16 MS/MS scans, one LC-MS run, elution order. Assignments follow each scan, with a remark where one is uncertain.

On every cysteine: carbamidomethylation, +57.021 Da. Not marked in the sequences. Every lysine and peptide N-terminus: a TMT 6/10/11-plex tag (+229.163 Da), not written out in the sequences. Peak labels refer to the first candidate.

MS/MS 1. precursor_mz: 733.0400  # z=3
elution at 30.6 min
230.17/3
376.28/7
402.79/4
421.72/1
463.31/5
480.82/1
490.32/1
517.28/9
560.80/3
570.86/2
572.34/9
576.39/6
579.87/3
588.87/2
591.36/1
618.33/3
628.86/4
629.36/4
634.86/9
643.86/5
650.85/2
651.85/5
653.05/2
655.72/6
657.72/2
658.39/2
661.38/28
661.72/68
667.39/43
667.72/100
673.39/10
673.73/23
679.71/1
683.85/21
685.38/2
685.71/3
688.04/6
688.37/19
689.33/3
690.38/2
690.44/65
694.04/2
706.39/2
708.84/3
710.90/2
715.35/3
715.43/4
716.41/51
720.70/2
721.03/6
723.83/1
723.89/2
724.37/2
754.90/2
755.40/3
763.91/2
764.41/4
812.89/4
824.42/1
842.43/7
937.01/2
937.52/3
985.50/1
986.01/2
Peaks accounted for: 230.17 (cleaved tag), 376.28 (y1), 402.79 (y3^2+), 421.72 (b7-H3PO4^2+), 480.82 (y5-H3PO4^2+), 572.34 (b3), 579.87 (y7-H3PO4^2+), 628.86 (y7^2+), 629.36 (b4), 755.40 (b6-H2O), 763.91 (y11-H3PO4^2+), 764.41 (y11-H3PO4^2+ isotope), 812.89 (y11^2+), 842.43 (b7-H3PO4)
First choice: ARDGGSS[Phospho]PTSS[Phospho]AKK as its M+1 isotope (confidence 40%) / ARDGGSS[Phospho]PTS[Phospho]SAKK as its M+1 isotope (confidence 25%) / ARDGGS[Phospho]SPTSS[Phospho]AKK as its M+1 isotope (confidence 5%) / another sequence or form (confidence 30%)
These differ only in where the modification sits.

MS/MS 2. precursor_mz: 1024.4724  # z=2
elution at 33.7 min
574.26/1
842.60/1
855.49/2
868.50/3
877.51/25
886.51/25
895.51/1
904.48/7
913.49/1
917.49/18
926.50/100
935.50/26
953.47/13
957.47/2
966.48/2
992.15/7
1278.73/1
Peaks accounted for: 574.26 (y5-H3PO4), 842.60 (b3), 1278.73 (b7-H3PO4)
First choice: VRKS[Phospho]TS[Phospho]VSNS[Phospho]ER (confidence 15%) / VRKS[Phospho]TS[Phospho]VS[Phospho]NSER (confidence 10%) / VRKS[Phospho]T[Phospho]SVSNS[Phospho]ER (confidence 10%) / VRKST[Phospho]S[Phospho]VSNS[Phospho]ER (confidence 10%) / another sequence or form (confidence 55%)
These differ only in where the modification sits.

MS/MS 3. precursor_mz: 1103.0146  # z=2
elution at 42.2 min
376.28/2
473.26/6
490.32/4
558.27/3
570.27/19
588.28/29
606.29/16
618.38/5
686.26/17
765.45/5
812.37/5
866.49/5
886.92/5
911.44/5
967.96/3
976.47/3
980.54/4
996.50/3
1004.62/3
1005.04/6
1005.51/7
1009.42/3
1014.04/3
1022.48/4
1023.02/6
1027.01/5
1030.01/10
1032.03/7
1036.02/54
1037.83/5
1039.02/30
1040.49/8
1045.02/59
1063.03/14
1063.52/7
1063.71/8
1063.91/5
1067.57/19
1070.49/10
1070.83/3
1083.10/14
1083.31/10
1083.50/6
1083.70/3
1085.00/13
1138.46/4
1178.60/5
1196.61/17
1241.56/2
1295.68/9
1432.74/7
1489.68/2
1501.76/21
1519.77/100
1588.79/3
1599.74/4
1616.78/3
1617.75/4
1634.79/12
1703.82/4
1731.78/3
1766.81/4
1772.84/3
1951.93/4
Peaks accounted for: 376.28 (y1), 473.26 (b3-H2O), 490.32 (y2), 588.28 (b4-H2O), 606.29 (b4), 618.38 (y3), 765.45 (y4), 812.37 (b6-H3PO4), 866.49 (y5), 911.44 (b7-H3PO4), 980.54 (y6), 1009.42 (b7), 1040.49 (b8-H3PO4), 1067.57 (y7), 1138.46 (b8), 1178.60 (y8-H2O), 1196.61 (y8), 1241.56 (b10-H3PO4), 1295.68 (y9), 1432.74 (y10), 1489.68 (b12-H3PO4), 1501.76 (y11-H3PO4), 1599.74 (y11), 1616.78 (y12-H3PO4), 1617.75 (b13-H3PO4), 1703.82 (y13-H3PO4), 1731.78 (b14-H3PO4)
First choice: SSSN[Deamidated]S[Phospho]HVESNTFQNK (confidence 90%)

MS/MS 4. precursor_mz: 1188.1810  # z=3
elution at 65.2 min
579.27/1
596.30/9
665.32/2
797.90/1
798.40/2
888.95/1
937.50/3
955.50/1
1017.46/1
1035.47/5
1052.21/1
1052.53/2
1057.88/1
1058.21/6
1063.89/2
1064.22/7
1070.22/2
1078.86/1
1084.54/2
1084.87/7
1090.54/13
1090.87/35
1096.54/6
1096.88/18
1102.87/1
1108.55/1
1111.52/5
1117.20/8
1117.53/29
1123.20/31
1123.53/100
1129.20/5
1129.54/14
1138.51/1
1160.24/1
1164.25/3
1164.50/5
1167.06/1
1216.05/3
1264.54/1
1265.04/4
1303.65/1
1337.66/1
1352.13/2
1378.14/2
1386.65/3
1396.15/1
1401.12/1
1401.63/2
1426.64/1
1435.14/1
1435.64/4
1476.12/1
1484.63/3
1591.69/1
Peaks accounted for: 579.27 (b3-NH3), 596.30 (b3), 665.32 (b4-H3PO4), 797.90 (y9^2+), 798.40 (y9^2+ isotope), 888.95 (y11-H3PO4^2+), 937.50 (y6-H3PO4), 1017.46 (y6-H2O), 1035.47 (y6), 1052.53 (y7-H3PO4), 1264.54 (b16^2+), 1435.14 (y19-H3PO4^2+)
First choice: NHDS[Phospho]PYERNS[Phospho]VS[Phospho]ISKDS[Phospho]YTNNK (confidence 25%) / NHDS[Phospho]PYERNS[Phospho]VS[Phospho]ISKDSYT[Phospho]NNK (confidence 25%) / NHDS[Phospho]PYERNS[Phospho]VSIS[Phospho]KDS[Phospho]YTNNK (confidence 10%) / NHDS[Phospho]PYERNS[Phospho]VSIS[Phospho]KDSYT[Phospho]NNK (confidence 5%) / another sequence or form (confidence 35%)
These differ only in where the modification sits.

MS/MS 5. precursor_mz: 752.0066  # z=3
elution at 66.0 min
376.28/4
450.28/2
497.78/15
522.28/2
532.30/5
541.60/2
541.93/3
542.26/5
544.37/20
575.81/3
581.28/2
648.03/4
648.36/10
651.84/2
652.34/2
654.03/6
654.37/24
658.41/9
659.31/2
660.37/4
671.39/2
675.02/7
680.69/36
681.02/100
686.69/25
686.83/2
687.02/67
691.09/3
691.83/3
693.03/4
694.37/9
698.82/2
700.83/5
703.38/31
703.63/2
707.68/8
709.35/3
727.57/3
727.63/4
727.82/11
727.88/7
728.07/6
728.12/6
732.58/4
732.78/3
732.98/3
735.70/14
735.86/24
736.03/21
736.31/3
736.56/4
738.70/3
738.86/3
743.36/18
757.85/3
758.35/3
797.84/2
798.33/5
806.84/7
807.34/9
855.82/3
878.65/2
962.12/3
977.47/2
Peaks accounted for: 376.28 (y1), 497.78 (b4^2+), 522.28 (b2), 532.30 (b5-H3PO4^2+), 544.37 (y3), 575.81 (b6-H3PO4^2+), 581.28 (b5^2+), 658.41 (y4), 659.31 (b7-H3PO4^2+), 806.84 (b9-H3PO4^2+), 807.34 (b9-H3PO4^2+ isotope), 855.82 (b9^2+)
First choice: YEKDS[Phospho]SS[Phospho]T[Phospho]NPAK (confidence 60%) / YEKDS[Phospho]S[Phospho]ST[Phospho]NPAK (confidence 10%) / another sequence or form (confidence 30%)
These differ only in where the modification sits.

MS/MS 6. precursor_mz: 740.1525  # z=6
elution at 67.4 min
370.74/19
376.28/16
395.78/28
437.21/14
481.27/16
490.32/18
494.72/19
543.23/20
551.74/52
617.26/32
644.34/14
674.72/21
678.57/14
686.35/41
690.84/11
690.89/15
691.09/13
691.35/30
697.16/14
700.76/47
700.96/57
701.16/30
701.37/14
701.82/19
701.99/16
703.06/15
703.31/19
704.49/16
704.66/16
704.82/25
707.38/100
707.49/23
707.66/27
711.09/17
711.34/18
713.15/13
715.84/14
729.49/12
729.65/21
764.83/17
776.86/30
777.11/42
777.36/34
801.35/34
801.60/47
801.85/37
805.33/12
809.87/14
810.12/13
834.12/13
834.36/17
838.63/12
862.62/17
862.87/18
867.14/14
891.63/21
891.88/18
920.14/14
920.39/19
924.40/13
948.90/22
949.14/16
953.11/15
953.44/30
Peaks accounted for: 376.28 (y1), 395.78 (y3^2+), 437.21 (b5^2+), 481.27 (b2), 494.72 (b6^2+), 543.23 (b7-NH3^2+), 551.74 (b7^2+), 617.26 (b8^2+), 644.34 (b3), 805.33 (b11^2+)
First choice: HNYNDDNMFNDQHNS[Phospho]IHT[Phospho]DM[Oxidation]EHDNSVDGKK as its M+1 isotope (confidence 30%) / HNYNDDNMFNDQHNS[Phospho]IHTDM[Oxidation]EHDNS[Phospho]VDGKK as its M+1 isotope (confidence 25%) / HNYNDDNMFNDQHNSIHT[Phospho]DM[Oxidation]EHDNS[Phospho]VDGKK as its M+1 isotope (confidence 15%) / another sequence or form (confidence 30%)
These differ only in where the modification sits.

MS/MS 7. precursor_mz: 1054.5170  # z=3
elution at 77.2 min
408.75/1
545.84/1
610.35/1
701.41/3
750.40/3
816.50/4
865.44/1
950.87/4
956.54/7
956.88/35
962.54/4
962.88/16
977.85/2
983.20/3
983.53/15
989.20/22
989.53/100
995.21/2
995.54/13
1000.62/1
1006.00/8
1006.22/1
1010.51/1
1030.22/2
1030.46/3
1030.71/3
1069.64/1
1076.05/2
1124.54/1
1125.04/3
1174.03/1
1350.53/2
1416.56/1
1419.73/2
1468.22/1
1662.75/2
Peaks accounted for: 408.75 (b3^2+), 545.84 (y5^2+), 610.35 (y6^2+), 701.41 (y8-H3PO4^2+), 750.40 (y8^2+), 816.50 (b3), 1000.62 (b5), 1069.64 (b6-H3PO4), 1124.54 (y15-H3PO4^2+), 1125.04 (y15-H3PO4^2+ isotope), 1662.75 (b10)
First choice: KNDLAS[Phospho]S[Phospho]VNDS[Phospho]IENENKK (confidence 85%) / another sequence or form (confidence 15%)

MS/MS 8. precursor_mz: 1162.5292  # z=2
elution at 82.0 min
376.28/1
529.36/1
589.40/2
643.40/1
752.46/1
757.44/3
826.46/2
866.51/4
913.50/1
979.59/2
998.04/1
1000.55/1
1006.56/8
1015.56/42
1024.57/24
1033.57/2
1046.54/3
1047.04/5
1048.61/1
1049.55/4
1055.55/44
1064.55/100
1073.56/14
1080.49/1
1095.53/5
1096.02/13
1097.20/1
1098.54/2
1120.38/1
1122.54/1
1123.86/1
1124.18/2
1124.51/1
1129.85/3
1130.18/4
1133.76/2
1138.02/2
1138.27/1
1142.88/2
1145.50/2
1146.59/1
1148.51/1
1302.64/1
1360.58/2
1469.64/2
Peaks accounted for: 376.28 (y1), 529.36 (b3), 589.40 (y3), 643.40 (b4), 752.46 (y4), 757.44 (b5), 826.46 (b6-H3PO4), 866.51 (y5), 913.50 (b7-H3PO4), 979.59 (y6), 1048.61 (y7-H3PO4), 1080.49 (b8-H3PO4), 1146.59 (y7), 1302.64 (y9-H3PO4), 1360.58 (b10-H3PO4), 1469.64 (y10-H3PO4)
First choice: SVINNS[Phospho]SS[Phospho]S[Phospho]INYGRK (confidence 85%) / another sequence or form (confidence 15%)

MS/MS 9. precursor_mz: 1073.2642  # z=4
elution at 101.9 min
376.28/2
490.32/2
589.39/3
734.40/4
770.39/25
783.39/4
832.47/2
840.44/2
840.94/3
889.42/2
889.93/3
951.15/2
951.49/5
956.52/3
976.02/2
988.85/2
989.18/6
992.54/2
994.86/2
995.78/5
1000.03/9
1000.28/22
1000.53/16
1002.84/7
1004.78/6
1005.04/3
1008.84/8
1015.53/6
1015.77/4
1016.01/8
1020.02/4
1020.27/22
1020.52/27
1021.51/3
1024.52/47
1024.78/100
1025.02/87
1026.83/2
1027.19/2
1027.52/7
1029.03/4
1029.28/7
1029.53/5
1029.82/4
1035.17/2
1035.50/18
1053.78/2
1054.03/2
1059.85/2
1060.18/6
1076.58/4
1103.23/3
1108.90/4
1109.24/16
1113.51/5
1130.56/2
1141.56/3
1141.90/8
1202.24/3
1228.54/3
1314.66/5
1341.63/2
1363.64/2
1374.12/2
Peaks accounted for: 376.28 (y1), 490.32 (y2), 589.39 (y3), 734.40 (b9-H3PO4^2+), 770.39 (b5-H3PO4), 783.39 (b9^2+), 832.47 (y5), 840.44 (b11-H3PO4^2+), 840.94 (b11-H3PO4^2+ isotope), 889.42 (b11^2+), 889.93 (b11^2+ isotope), 1015.53 (y7-H3PO4), 1021.51 (b19^3+), 1059.85 (b20^3+), 1060.18 (b20^3+ isotope), 1113.51 (y7), 1130.56 (y8-H3PO4), 1141.56 (b15^2+), 1228.54 (y8), 1341.63 (y9)
First choice: DLNES[Phospho]PKNEPDIVYEEKT[Phospho]IDNS[Phospho]NEVNK (confidence 60%) / DLNES[Phospho]PKNEPDIVY[Phospho]EEKTIDNS[Phospho]NEVNK (confidence 20%) / another sequence or form (confidence 20%)
These differ only in where the modification sits.

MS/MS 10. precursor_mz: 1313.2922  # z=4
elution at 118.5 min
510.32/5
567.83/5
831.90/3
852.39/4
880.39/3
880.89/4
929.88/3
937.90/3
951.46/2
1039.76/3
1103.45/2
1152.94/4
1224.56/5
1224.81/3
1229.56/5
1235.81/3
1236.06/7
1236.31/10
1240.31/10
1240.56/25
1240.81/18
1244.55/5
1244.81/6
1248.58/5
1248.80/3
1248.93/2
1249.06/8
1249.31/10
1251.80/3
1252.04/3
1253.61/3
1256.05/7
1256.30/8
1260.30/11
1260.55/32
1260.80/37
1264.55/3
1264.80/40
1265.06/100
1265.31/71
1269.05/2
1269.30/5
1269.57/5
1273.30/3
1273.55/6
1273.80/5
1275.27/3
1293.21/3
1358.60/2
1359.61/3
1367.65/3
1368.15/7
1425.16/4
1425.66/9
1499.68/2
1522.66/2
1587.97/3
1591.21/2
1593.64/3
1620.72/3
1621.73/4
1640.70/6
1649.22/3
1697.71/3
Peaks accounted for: 510.32 (y5^2+), 567.83 (y6^2+), 852.39 (b5), 880.39 (y11-H3PO4^2+), 880.89 (y11-H3PO4^2+ isotope), 937.90 (y12-H3PO4^2+), 951.46 (b6), 1229.56 (b8), 1358.60 (b9), 1359.61 (b9 isotope), 1367.65 (b19^2+), 1368.15 (b19^2+ isotope), 1425.16 (b20^2+), 1425.66 (b20^2+ isotope), 1620.72 (b11), 1621.73 (b11 isotope)
First choice: NTEYDVYDEYVNLGDQKNDDM[Oxidation]S[Phospho]DDS[Phospho]NS[Phospho]CDDKGNDK (confidence 85%) / another sequence or form (confidence 15%)

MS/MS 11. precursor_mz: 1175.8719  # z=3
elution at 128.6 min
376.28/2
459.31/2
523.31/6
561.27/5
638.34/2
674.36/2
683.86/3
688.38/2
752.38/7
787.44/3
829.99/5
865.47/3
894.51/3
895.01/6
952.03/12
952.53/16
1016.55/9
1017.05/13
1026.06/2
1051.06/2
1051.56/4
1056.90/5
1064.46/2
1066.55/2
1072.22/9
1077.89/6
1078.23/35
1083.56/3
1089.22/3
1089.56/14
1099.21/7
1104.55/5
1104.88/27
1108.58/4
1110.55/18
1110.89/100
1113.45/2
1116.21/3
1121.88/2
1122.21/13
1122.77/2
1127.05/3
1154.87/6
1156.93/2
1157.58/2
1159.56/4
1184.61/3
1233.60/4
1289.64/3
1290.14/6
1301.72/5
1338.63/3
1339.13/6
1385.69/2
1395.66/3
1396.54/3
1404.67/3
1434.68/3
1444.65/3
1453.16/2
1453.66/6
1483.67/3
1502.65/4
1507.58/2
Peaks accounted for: 376.28 (y1), 459.31 (y2-CH4SO), 523.31 (y2), 561.27 (b3), 638.34 (y3), 674.36 (b4), 688.38 (y4-CH4SO), 752.38 (y4), 787.44 (b5), 829.99 (b11^2+), 865.47 (y5), 894.51 (b12^2+), 895.01 (b12^2+ isotope), 952.03 (b13^2+), 952.53 (b13^2+ isotope), 1016.55 (b14^2+), 1017.05 (b14^2+ isotope), 1051.06 (b15-H3PO4^2+), 1051.56 (b15-H3PO4^2+ isotope), 1089.56 (b8), 1301.72 (b10), 1338.63 (b19-H3PO4^2+), 1339.13 (b19-H3PO4^2+ isotope), 1395.66 (b20-H3PO4^2+), 1396.54 (y9-H3PO4), 1444.65 (b20^2+), 1453.16 (b21-H3PO4^2+), 1453.66 (b21-H3PO4^2+ isotope)
First choice: ESDLLTNSLVKEDES[Phospho]NS[Phospho]T[Phospho]INDM[Oxidation]K (confidence 98%)

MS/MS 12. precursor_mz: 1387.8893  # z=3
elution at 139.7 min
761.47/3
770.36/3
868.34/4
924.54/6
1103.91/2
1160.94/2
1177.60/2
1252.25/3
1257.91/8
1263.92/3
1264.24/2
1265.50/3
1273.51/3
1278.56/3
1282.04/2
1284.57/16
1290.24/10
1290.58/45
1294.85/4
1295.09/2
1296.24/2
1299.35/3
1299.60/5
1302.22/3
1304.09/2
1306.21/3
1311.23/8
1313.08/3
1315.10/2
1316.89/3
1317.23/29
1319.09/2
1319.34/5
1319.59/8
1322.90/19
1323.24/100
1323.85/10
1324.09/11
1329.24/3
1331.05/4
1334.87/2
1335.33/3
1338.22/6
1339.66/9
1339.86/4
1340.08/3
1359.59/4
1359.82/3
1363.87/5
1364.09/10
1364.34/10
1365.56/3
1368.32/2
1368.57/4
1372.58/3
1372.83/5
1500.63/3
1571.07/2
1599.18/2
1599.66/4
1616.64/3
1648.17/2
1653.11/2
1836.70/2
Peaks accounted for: 761.47 (y5), 770.36 (b6-H3PO4), 868.34 (b6), 924.54 (y6), 1273.51 (b19^2+), 1616.64 (y11)
First choice: GANS[Phospho]NDS[Phospho]QRNYNFSEMNNINES[Phospho]S[Phospho]DYANLSK (confidence 25%) / GANS[Phospho]NDSQRNYNFS[Phospho]EMNNINES[Phospho]S[Phospho]DYANLSK (confidence 20%) / GANS[Phospho]NDSQRNY[Phospho]NFSEMNNINES[Phospho]S[Phospho]DYANLSK (confidence 5%) / another sequence or form (confidence 50%)
These differ only in where the modification sits.

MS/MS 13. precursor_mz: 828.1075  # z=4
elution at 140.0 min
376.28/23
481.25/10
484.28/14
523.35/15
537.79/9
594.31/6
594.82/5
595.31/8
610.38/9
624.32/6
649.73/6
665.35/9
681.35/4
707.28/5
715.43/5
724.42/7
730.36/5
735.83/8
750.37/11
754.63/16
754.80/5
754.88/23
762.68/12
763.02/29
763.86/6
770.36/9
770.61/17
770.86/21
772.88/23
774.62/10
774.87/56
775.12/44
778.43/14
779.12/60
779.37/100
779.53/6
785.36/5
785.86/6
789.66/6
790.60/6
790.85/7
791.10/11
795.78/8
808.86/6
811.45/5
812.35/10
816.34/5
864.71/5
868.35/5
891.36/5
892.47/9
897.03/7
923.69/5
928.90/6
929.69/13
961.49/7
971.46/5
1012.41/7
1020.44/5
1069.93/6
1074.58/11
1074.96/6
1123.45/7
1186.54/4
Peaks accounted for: 376.28 (y1), 484.28 (y6^2+), 523.35 (y2), 594.31 (b3), 610.38 (y3), 624.32 (y8^2+), 665.35 (b4), 681.35 (y9^2+), 724.42 (y4), 772.88 (y11-H3PO4^2+), 778.43 (b5), 892.47 (b6), 928.90 (y13^2+), 961.49 (b7-H3PO4), 1012.41 (y14^2+), 1020.44 (y15-H3PO4^2+), 1074.58 (b8-H3PO4)
First choice: SYNALNS[Phospho]LNS[Phospho]DVS[Phospho]NNS[Phospho]ISRNSFK (confidence 85%) / SYNALNS[Phospho]LNS[Phospho]DVS[Phospho]NNSIS[Phospho]RNSFK (confidence 10%)
These differ only in where the modification sits.

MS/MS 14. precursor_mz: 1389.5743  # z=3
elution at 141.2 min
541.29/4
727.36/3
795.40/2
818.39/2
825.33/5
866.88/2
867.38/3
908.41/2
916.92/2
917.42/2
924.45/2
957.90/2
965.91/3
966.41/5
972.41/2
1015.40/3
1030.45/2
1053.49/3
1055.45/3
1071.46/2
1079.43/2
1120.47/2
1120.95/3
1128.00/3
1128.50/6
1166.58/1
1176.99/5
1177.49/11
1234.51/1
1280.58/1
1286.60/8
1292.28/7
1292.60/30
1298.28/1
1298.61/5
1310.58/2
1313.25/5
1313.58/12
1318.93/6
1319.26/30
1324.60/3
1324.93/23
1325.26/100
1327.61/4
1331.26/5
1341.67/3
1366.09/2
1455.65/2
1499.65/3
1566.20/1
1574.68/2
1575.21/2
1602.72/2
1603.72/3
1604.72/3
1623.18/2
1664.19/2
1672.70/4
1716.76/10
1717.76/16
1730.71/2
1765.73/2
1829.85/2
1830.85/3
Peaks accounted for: 541.29 (b3-H3PO4), 727.36 (b5-H3PO4), 795.40 (y4), 825.33 (b5), 924.45 (y5), 965.91 (b14-H3PO4^2+), 966.41 (b14-H3PO4^2+ isotope), 972.41 (b6), 1053.49 (y6), 1055.45 (b7-H3PO4), 1166.58 (y7), 1176.99 (b17-H3PO4^2+), 1177.49 (b17-H3PO4^2+ isotope), 1455.65 (y9), 1602.72 (y10), 1603.72 (y10 isotope), 1604.72 (y10 2nd isotope), 1716.76 (y11), 1717.76 (y11 isotope), 1829.85 (y12), 1830.85 (y12 isotope)
First choice: NNT[Phospho]ADFT[Phospho]PQRYDTDQT[Phospho]INFECIEEMCQK (confidence 50%) / NNT[Phospho]ADFTPQRYDT[Phospho]DQT[Phospho]INFECIEEMCQK (confidence 30%) / NNT[Phospho]ADFT[Phospho]PQRYDT[Phospho]DQTINFECIEEMCQK (confidence 5%) / another sequence or form (confidence 15%)
These differ only in where the modification sits.

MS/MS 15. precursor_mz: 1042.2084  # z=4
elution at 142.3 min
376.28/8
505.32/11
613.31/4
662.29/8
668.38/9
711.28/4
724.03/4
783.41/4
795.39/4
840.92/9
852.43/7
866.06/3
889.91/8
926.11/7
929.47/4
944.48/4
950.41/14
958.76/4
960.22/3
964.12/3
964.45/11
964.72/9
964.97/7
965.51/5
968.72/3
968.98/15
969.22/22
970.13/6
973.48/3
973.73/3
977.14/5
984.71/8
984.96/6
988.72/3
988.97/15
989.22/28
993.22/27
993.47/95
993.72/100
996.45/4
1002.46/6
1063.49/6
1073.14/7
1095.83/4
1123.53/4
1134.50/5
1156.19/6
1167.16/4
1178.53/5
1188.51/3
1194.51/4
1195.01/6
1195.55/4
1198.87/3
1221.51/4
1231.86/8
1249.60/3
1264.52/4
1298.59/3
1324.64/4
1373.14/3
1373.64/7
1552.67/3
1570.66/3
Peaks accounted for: 376.28 (y1), 505.32 (y2), 662.29 (b7-H3PO4^2+), 668.38 (y3), 711.28 (b7^2+), 783.41 (y4), 840.92 (b8-H3PO4^2+), 852.43 (y5-H3PO4), 866.06 (b15^3+), 889.91 (b8^2+), 950.41 (y5), 965.51 (y6-H3PO4), 1063.49 (y6), 1178.53 (y7), 1194.51 (y17^2+), 1195.01 (y17^2+ isotope), 1249.60 (b15-H3PO4^2+), 1298.59 (b15^2+), 1373.14 (y18^2+), 1373.64 (y18^2+ isotope), 1570.66 (y10)
First choice: S[Phospho]AS[Phospho]KS[Phospho]FDKPDIYDVDYNDDIS[Phospho]DYEK (confidence 85%) / another sequence or form (confidence 15%)

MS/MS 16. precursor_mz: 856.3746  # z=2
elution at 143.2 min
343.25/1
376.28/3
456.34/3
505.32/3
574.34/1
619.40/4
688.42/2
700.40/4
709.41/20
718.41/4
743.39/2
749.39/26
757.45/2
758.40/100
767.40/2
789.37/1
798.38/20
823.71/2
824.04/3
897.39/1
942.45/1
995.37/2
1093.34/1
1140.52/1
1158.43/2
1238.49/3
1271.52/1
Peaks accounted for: 343.25 (b1), 376.28 (y1), 456.34 (b2), 505.32 (y2), 574.34 (y3-H3PO4), 619.40 (b3), 688.42 (b4-H3PO4), 942.45 (b6-H3PO4), 995.37 (y6-H3PO4), 1093.34 (y6), 1158.43 (y7-H3PO4), 1238.49 (b8-H3PO4), 1271.52 (y8-H3PO4)
First choice: LLYS[Phospho]S[Phospho]SS[Phospho]EK (confidence 40%) / LLYS[Phospho]SS[Phospho]S[Phospho]EK (confidence 30%) / LLYSS[Phospho]S[Phospho]S[Phospho]EK (confidence 20%)
These differ only in where the modification sits.

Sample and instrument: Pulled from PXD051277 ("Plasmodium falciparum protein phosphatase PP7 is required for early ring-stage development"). This sample is of Plasmodium falciparum 3D7 origin. Conditions of this sample: strain: 3D7 DiCre PP7-HA:loxP; material: schizonts (saponin-lysed parasite pellet); medium: RPMI 1640 with Albumax II in human erythrocytes; extract: SMOAC phosphopeptide enrichment, basic reversed-phase fractionation; tmt channels: vehicle (DMSO) vs rapamycin-induced PP7 disruption, 5 each; fraction: fraction 4. The digesting enzyme was trypsin. Precursors were fragmented using CID; instrument: Orbitrap Eclipse.